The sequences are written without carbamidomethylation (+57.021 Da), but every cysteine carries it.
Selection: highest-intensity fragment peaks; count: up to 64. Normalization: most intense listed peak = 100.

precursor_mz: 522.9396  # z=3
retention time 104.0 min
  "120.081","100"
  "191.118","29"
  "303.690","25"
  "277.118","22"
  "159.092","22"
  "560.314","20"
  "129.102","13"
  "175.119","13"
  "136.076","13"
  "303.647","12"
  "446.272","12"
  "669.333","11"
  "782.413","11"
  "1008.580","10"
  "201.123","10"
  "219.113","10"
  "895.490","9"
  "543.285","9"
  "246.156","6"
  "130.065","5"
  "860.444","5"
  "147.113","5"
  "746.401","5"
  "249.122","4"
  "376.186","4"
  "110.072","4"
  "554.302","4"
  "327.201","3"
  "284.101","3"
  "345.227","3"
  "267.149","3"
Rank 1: AFFEVINWNTVAR
Estimated confidence: 0.99
Chemical formula: C74H107N19O19
Calculated mass: 1565.7991 Da
Explained intensity: 68%
Backbone bonds with an ion: 8 of 12
From protein: Superoxide dismutase [Mn/Fe] (sodA, P09738)
Interpreted peaks: imm(F) at 120.081, imm(W) at 159.092, y1 at 175.119, a2 at 191.118, int. TV at 201.123, b2 at 219.113, y2 at 246.156, int. FE-CO at 249.122, int. FE at 277.118, int. VIN at 327.201, y3 at 345.227, int. FEV at 376.186, y4 at 446.272, y5-NH3 at 543.285, y5 at 560.314, y6 at 746.401, y7 at 860.444

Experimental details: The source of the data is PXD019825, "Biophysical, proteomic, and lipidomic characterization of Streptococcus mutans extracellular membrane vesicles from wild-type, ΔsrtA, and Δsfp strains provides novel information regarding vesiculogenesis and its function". The material is from Streptococcus mutans serotype C. Recorded for this sample: material: cytoplasmic membrane; medium: Terleckyj defined medium; genotype: wild type. Proteins were cut into peptides with trypsin. The instrument was Q Exactive HF.